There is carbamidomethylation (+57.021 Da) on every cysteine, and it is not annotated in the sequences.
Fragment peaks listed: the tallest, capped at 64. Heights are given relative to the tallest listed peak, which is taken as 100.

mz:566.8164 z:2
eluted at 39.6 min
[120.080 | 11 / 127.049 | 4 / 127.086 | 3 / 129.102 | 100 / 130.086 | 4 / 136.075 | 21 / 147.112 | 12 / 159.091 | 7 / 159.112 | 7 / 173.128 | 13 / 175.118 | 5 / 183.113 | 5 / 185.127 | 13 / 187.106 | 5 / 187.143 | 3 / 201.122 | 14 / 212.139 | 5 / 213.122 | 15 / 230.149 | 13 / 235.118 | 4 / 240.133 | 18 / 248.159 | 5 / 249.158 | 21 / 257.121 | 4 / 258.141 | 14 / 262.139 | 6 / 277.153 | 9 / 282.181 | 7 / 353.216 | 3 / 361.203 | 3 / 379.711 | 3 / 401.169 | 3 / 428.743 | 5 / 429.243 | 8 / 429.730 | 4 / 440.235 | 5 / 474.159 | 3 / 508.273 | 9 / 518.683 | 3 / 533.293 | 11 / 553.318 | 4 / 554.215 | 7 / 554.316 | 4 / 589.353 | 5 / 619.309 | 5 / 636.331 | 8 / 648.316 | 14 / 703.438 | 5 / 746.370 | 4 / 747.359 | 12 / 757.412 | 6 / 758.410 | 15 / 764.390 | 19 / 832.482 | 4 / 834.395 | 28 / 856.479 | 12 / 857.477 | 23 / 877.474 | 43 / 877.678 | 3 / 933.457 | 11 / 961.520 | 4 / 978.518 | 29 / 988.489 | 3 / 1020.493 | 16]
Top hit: YIVGFLHAGR
Confidence: 90%
Other candidates: nothing close
PTMs: none
Matched intensity: 14%
Backbone bonds with an ion: 5 of 9
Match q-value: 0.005
From protein: mRNA transport homolog 4 (mtr-4, Q23223)
Protein positions: 636-645
Fragment matches:
120.080 → immonium F
136.075 → immonium Y
175.118 → y1
249.158 → a2
277.153 → b2
428.743 → y8++
440.235 → y4
553.318 → y5
757.412 → y7
856.479 → y8

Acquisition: Species sampled: Caenorhabditis elegans. The sample: material: embryos; treatment: heat stress (26 °C); extract: GFP-Trap immunoprecipitation. Digest: trypsin. Recorded with HCD fragmentation (instrument: Orbitrap Exploris 480).